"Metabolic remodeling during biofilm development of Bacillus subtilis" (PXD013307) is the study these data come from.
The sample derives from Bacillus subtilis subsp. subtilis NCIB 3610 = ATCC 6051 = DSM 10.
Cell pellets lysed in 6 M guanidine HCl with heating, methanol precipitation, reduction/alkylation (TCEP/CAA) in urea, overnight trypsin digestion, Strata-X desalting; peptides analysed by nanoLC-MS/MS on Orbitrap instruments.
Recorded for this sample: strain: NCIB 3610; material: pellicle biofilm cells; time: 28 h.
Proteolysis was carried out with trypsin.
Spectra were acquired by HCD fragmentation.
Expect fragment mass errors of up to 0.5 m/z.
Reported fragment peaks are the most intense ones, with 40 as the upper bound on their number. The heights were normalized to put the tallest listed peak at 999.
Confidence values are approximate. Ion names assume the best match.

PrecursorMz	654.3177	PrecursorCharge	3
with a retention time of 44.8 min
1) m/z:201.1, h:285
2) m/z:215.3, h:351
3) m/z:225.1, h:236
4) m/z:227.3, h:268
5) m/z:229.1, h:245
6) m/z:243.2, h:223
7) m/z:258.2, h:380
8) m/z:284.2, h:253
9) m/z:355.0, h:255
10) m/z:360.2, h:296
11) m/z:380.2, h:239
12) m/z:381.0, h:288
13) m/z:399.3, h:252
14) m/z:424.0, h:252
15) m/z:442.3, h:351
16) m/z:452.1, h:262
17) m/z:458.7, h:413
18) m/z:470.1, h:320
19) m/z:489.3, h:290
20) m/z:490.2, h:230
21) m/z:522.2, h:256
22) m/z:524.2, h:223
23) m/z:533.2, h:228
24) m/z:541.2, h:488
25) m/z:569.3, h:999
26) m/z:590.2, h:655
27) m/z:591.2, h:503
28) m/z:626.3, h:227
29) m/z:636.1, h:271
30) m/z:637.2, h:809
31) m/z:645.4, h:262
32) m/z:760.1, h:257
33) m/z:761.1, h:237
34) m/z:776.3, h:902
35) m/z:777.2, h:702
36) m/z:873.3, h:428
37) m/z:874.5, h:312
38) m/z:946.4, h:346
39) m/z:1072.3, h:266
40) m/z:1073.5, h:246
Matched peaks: [(360.2, "y3"), (489.3, "y4"), (590.2, "y5"), (776.3, "y6"), (946.4, "y8"), (760.1, "b7"), (873.3, "b8"), (1072.3, "b11"), (229.1, "y2-NH3"), (522.2, "b5-H2O")]
Suggested sequence: AN(+0.98)HSEYGLAAGLWTENVK
P(correct): 0.80
Observed mass: 1959.931 Da